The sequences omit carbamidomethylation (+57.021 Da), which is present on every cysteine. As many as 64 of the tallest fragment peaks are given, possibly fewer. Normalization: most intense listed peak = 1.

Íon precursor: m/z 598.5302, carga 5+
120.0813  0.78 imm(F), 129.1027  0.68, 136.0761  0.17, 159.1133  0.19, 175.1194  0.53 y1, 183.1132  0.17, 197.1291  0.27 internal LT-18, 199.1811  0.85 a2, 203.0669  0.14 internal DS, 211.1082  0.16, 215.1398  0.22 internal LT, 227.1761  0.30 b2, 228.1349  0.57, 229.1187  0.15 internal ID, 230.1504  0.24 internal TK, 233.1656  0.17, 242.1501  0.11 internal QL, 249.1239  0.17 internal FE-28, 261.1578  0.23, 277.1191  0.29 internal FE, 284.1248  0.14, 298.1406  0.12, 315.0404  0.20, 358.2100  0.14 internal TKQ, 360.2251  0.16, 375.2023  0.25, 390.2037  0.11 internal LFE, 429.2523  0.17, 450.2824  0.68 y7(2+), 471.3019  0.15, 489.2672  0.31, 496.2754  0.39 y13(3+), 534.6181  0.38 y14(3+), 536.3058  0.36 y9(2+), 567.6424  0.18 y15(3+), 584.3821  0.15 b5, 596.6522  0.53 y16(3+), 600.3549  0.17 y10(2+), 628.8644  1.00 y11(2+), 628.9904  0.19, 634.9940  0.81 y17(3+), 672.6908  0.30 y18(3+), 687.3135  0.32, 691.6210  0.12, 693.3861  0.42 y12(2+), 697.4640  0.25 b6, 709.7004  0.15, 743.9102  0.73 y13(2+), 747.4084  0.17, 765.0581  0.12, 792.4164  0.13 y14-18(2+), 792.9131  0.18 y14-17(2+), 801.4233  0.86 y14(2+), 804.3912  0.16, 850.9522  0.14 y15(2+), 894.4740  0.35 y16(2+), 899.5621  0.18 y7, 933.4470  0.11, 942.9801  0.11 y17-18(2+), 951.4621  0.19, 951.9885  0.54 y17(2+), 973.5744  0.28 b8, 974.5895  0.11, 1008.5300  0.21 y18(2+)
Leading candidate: ILTKQLFEIDSVDTEGKGDIQQARKR (very high)
Calculated mass: 2987.6040 Da
Intensity explained: 71%
Cleavages seen: 15 of 25
Protein match: BAG family molecular chaperone regulator 5 (BAG5, Q9UL15)

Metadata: The sample was obtained from Homo sapiens. Enzyme used for proteolysis: trypsin. The peptide ions were fragmented by HCD.